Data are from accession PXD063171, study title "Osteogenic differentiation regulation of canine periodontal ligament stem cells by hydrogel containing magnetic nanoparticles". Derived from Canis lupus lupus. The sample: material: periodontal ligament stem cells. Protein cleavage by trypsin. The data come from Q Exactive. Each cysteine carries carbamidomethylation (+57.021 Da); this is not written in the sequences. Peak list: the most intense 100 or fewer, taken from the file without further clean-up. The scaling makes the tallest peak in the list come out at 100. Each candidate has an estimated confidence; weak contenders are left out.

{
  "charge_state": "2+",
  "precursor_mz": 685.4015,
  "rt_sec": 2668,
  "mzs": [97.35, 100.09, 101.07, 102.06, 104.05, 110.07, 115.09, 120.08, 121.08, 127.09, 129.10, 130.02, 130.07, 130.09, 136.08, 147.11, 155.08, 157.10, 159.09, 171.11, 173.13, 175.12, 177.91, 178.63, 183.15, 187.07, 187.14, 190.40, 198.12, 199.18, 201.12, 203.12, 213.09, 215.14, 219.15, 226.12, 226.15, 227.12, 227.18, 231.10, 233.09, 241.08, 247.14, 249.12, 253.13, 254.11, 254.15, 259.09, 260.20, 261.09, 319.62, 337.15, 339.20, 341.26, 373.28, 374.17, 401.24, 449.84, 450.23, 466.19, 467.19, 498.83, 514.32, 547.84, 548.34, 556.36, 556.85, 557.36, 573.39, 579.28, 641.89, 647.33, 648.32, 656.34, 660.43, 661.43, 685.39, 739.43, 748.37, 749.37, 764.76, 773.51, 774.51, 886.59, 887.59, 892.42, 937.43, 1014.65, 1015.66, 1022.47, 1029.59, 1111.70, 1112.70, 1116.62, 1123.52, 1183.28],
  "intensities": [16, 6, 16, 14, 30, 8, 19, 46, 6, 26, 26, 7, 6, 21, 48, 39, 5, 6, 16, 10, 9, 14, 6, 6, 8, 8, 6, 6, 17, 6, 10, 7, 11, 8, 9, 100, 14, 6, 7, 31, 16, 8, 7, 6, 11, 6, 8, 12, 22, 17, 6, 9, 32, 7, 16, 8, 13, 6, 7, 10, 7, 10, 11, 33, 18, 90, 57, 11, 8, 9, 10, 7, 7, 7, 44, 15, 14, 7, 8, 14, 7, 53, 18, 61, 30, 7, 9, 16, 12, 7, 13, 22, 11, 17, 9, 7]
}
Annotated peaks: 101.07: Q immonium | 102.06: a1 | 129.10: y1-H2O | 130.09: y1-NH3 | 147.11: y1 | 231.10: a2 | 241.08: b2-H2O | 259.09: b2 | 260.20: y2 | 339.20: int. PQL | 373.28: y3 | 401.24: int. LSTV | 466.19: b4-H2O | 498.83: y9-H2O^2 | 547.84: y10-NH3^2 | 548.34: y10-NH3^2 13C | 556.36: y10^2 | 556.85: y10^2 13C | 557.36: y10^2 13C2 | 573.39: y5 | 579.28: b5-H2O | 660.43: y6 | 661.43: y6 13C | 773.51: y7 | 774.51: y7 13C | 886.59: y8 | 887.59: y8 13C | 1014.65: y9 | 1015.66: y9 13C | 1111.70: y10 | 1112.70: y10 13C
ID: EEPQLLSTVLLK (confidence 99%)
Formula: C62H108N14O20
Bonds covered: 9 of 11
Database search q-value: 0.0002
Measured neutral mass: 1368.788 Da
Residues the ladder does not order: T8-V9